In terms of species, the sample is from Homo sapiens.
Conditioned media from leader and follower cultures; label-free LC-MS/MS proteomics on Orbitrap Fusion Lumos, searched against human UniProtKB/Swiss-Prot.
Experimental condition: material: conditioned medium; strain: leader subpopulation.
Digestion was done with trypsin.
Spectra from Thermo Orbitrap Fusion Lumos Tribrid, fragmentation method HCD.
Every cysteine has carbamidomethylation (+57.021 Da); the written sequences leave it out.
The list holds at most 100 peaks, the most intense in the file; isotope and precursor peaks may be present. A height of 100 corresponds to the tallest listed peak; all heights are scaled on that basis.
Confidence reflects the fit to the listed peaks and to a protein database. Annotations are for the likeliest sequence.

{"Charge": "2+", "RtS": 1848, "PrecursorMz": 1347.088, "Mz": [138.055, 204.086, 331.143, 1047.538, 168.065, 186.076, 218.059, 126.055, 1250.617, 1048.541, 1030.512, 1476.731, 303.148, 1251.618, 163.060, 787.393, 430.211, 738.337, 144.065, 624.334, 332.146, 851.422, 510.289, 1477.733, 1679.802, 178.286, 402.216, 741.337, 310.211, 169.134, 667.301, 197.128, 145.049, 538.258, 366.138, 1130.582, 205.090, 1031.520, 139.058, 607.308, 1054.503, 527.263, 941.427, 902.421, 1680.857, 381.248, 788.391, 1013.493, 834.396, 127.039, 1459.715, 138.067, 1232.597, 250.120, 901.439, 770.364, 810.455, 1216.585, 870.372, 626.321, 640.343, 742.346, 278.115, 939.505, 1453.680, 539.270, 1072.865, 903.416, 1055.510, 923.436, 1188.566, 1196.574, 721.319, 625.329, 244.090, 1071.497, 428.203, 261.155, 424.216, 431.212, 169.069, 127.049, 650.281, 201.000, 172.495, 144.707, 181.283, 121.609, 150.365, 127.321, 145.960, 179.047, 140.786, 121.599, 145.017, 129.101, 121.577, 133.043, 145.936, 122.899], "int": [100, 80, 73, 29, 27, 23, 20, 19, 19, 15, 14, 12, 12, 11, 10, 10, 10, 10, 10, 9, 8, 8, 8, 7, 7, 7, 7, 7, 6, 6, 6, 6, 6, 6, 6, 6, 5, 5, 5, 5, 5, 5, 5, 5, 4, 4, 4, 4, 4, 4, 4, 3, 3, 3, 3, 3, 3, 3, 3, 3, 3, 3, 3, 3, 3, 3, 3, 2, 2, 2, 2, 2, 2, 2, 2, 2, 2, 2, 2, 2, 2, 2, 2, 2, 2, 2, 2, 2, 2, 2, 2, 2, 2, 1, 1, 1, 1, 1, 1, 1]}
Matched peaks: 261.155 -> y2 | 424.216 -> y3 | 538.258 -> y4 | 667.301 -> y5 | 738.337 -> y6 | 851.422 -> y7 | 1047.538 -> y9 | 218.059 -> b2 | 331.143 -> b3 | 430.211 -> b4 | 527.263 -> b5 | 626.321 -> b6 | 810.455 -> b8 | 939.505 -> b9 | 1216.585 -> b11 | 129.101 -> y1-H2O | 650.281 -> y5-NH3 | 721.319 -> y6-NH3 | 834.396 -> y7-NH3 | 1030.512 -> y9-NH3 | 133.043 -> a1 | 303.148 -> a3 | 402.216 -> a4 | 138.055 -> HexNAc fragment | 144.065 -> HexNAc fragment | 168.065 -> HexNAc-2H2O | 186.076 -> HexNAc-H2O | 204.086 -> HexNAc | 366.138 -> HexHexNAc | 1476.731 -> Y0 | 1679.802 -> Y1 | 169.134 -> int VP-CO | 197.128 -> int VP | 244.090 -> int EN | 250.120 -> int NY-CO | 278.115 -> int NY | 310.211 -> int LVP | 381.248 -> int PVLA | 510.289 -> int PVLAE | 624.334 -> int PVLAEN | 139.058 -> HexNAc fragment+i | 169.069 -> HexNAc-2H2O+i | 205.090 -> HexNAc+i | 332.146 -> b3+i | 431.212 -> b4+i | 1031.520 -> y9-NH3+i | 1048.541 -> y9+i | 1477.733 -> Y0+i
Peptide candidates:
- CGLVPVLAENYN[Glycan:HexNAc2Hex5]K (prob. 90%)
Mods: an N-glycan of composition HexNAc2Hex5 on N12 | Chemical formula: C111H181N19O55S